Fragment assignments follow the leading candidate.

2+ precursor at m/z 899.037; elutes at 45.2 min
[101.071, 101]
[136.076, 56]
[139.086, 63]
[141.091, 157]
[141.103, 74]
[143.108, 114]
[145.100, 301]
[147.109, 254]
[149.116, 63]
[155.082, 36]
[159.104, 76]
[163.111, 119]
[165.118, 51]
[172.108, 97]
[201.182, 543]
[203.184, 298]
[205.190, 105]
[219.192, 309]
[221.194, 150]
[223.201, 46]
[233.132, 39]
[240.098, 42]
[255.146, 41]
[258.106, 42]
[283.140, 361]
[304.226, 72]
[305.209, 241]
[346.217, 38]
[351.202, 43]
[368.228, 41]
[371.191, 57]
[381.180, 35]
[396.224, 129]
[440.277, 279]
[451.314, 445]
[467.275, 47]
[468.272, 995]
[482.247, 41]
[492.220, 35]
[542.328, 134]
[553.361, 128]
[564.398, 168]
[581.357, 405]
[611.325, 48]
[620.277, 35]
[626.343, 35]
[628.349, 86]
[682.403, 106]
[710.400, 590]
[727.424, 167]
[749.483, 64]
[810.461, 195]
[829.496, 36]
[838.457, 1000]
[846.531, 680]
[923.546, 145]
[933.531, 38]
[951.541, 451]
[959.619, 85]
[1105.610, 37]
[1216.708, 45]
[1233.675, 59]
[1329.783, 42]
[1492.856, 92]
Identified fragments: 451.314 (y1+) | 564.398 (y2+) | 749.483 (y4+) | 846.531 (y5+) | 959.619 (y6+) | 1216.708 (y8+) | 1329.783 (y9+) | 468.272 (b1+) | 581.357 (b2+) | 710.400 (b3+) | 838.457 (b4+) | 951.541 (b5+) | 1105.610 (b7+) | 1233.675 (b8+) | 829.496 (y5-NH3+) | 933.531 (b5-H2O+) | 440.277 (a1+) | 553.361 (a2+) | 682.403 (a3+) | 810.461 (a4+) | 923.546 (a5+) | 155.082 (int PG) | 240.098 (int EQ-H2O) | 258.106 (int EQ) | 283.140 (int PGQ) | 371.191 (int LEQ) | 396.224 (int QLPG) | 101.071 (Imm-Q) | 136.076 (Imm-Y) | 305.209 (cleaved tag)
Suggested sequence: [iTRAQ8plex]-YLEQLPGQLK[iTRAQ8plex] (99%)
Elemental formula: C69[13C]14H137N19[15N]2O22 | Order not fixed by the main ion series: none

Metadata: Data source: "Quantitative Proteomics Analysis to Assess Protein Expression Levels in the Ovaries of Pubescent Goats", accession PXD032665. Taxonomy: Capra hircus. Sample details: strain: Anhui white goat; material: ovary; itraq mix: prepubertal and pubertal ovaries. Digestion of the proteins employed trypsin. The mass spectrometer was Q Exactive HF.